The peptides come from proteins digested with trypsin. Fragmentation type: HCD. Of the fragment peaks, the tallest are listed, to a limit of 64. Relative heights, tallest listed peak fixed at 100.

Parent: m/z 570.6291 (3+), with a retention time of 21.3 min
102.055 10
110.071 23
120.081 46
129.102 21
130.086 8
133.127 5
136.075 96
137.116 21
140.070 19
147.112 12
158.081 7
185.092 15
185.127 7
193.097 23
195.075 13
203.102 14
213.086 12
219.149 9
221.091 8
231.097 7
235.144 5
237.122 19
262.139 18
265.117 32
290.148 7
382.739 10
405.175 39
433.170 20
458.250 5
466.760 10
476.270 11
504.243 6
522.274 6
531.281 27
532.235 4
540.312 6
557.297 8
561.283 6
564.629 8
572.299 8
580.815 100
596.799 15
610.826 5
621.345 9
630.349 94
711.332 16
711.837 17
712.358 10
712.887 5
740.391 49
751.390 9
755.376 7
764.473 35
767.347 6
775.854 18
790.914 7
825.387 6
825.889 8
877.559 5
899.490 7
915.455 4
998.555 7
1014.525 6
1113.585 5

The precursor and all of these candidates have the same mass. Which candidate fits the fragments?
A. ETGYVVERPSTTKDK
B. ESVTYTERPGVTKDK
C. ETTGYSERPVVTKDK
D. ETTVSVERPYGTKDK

Choice A, ETGYVVERPSTTKDK.

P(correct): 99%
Ion assignments: 147.112 y1, 262.139 y2, 466.760 y8(2+), 531.281 y9(2+), 580.815 y10(2+), 630.349 y11(2+), 740.391 y13(2+), 790.914 y14(2+), 231.097 b2, 129.102 y1-H2O, 130.086 y1-NH3, 458.250 y8-NH3(2+), 522.274 y9-H2O(2+), 572.299 y10-NH3(2+), 621.345 y11-H2O(2+), 213.086 b2-H2O, 433.170 b4-H2O, 532.235 b5-H2O, 102.055 a1, 203.102 a2, 185.092 int. PS, 193.097 int. GY-CO, 221.091 int. GY, 136.075 immonium Y